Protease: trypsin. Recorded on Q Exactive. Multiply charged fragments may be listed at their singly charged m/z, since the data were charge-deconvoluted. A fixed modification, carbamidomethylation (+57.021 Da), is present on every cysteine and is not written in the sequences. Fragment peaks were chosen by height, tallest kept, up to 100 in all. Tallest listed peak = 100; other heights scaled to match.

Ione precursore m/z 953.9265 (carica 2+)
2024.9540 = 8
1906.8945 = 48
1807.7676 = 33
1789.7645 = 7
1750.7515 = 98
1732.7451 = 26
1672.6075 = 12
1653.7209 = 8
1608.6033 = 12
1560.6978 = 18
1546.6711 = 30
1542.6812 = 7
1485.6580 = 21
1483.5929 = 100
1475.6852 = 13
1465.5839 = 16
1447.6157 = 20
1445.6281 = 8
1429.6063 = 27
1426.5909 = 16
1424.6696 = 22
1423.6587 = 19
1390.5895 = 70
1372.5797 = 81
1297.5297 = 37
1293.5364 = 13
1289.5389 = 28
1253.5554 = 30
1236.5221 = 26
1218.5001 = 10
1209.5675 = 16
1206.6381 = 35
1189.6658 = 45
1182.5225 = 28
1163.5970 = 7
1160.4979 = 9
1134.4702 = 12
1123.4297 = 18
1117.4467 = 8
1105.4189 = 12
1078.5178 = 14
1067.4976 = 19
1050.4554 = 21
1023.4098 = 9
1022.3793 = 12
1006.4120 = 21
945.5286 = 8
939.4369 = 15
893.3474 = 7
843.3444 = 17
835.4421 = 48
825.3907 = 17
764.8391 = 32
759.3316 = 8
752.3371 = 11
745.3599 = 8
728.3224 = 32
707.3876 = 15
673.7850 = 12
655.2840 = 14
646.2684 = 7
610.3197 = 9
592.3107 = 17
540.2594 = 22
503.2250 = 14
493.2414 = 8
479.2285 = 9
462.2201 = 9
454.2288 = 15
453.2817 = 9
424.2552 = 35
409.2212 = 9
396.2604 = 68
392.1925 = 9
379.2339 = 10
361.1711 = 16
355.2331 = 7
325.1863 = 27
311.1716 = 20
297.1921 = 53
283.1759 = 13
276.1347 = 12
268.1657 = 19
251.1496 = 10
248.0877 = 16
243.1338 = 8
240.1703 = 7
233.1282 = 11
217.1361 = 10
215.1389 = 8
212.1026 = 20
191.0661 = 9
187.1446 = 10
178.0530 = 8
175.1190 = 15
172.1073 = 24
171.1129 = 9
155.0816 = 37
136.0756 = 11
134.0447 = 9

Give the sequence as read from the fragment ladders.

Precursor (2+) at m/z 953.9265: neutral mass 1905.838 Da.

y series from the C-terminal end, starting value H2O + H+ (19.018):
y1 134.0447: +115.0269 = D
y2 191.0661: +57.0214 = G
y3 248.0877: +57.0216 = G
y4 361.1711: +113.0834 = L/I
y5 462.2201: +101.0490 = T
y7 728.3224: +266.1023 = a mass that would fit E + H
y8 843.3444: +115.0220 = D
y9 1006.4120: +163.0676 = Y
y10 1134.4702: +128.0582 = Q
y11 1297.5297: +163.0595 = Y
y(n) 1483.5929: +186.0632 = a mass that would fit W, or A + D, or E + G
y(n) 1750.7515: +267.1586 = a stretch that the mass alone does not identify
y(n) 1807.7676: +57.0161 = G
The gap from the last y ion to the whole peptide (MH+) is 99.08, which corresponds to V

b series (read from the N-terminus; start 1.007, a proton):
b(n) 311.1716: +310.1643 = a stretch that the mass alone does not identify
b(n) 424.2552: +113.0836 = L/I
b(n) 610.3197: +186.0645 = a mass that would fit W, or A + D, or E + G
b(n) 1445.6281: +835.3084 = a stretch that the mass alone does not identify
b(n) 1546.6711: +101.0430 = T

Across the two ladders, b 311.1716 to the complement of y 1750.7515: 154.07 = a mass that would fit G + P

These steps get as far as VG<gap 154.07>L<gap 186.0645>YQYD<gap 266.1023>TLGGD, leaving the gaps open. I and L are not distinguished.

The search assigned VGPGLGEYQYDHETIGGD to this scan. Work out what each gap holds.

The gap of 154.07 is PG, calculated 154.074.
The gap of 186.0645 is GE, calculated 186.064.
The gap of 266.1023 is HE, calculated 266.102.
Total: 1905.838 Da calculated, 1905.838 Da from the precursor.

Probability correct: 99%
Assigned peaks:
- y13, 1483.5929
- y16, 1750.7515
- a5, 396.2604
- y11, 1297.5297
- b5, 424.2552
- y17, 1807.7676
- y7, 728.3224
- b14-H2O++, 764.8391
- b14, 1546.6711
- GPGL internal, 325.1863
- y16-H2O, 1732.7451
- y9, 1006.4120
- b4, 311.1716
- GPG internal, 212.1026
- PGL internal, 268.1657
- b7-H2O, 592.3107
- y8, 843.3444
- y13-H2O, 1465.5839
- y3, 248.0877
- y4, 361.1711
- PGLGE internal, 454.2288
- a4, 283.1759
- y10, 1134.4702
- imm. Y, 136.0756
- y5, 462.2201
- b7, 610.3197
- y1, 134.0447
- y2, 191.0661
- y10-NH3, 1117.4467
- b13, 1445.6281
- y17-H2O, 1789.7645